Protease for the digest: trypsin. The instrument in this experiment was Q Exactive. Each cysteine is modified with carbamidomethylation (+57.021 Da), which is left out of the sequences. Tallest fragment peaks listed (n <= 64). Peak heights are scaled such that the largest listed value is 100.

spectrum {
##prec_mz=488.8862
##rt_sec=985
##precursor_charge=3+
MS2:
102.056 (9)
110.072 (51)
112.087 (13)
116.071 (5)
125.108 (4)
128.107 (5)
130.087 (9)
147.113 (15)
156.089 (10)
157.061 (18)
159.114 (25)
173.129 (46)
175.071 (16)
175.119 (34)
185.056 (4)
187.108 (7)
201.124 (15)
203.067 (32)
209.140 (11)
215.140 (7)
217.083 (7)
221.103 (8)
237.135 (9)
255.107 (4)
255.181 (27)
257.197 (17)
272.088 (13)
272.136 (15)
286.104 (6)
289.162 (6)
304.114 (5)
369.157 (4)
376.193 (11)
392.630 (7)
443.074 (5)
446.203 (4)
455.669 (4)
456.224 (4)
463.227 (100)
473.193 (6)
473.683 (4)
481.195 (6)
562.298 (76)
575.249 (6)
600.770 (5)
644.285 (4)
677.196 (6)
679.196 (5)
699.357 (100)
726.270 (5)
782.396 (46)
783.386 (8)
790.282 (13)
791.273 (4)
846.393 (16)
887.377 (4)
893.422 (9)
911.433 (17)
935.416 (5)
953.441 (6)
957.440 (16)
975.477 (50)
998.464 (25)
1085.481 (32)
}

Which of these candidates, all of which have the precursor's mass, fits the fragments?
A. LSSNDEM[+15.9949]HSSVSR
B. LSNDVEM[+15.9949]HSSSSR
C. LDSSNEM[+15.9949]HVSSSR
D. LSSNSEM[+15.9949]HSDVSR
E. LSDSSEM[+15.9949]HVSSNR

E
The counts of b and y ions that match are 2 for A, 2 for B, 2 for C, 2 for D and 9 for E.

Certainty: 99%
Peaks accounted for: 699.357 (y6), 463.227 (y4), 562.298 (y5), 110.072 (imm. H), 782.396 (y7-CH4SO), 173.129 (a2), 175.119 (y1), 203.067 (int SD), 159.114 (int VS-CO), 998.464 (y9-CH4SO), 157.061 (int SS-H2O), 911.433 (y8-CH4SO), 846.393 (y7), 175.071 (int SS), 201.124 (b2), 272.136 (y2-NH3), 112.087 (imm. R-NH3), 376.193 (y3), 209.140 (int HV-CO), 237.135 (int HV), 102.056 (imm. E), 217.083 (int SE), 187.108 (int VS), 575.249 (y10++), 289.162 (y2), 286.104 (int SSE-H2O), 304.114 (int SSE), 185.056 (int SD-H2O), 446.203 (y4-NH3)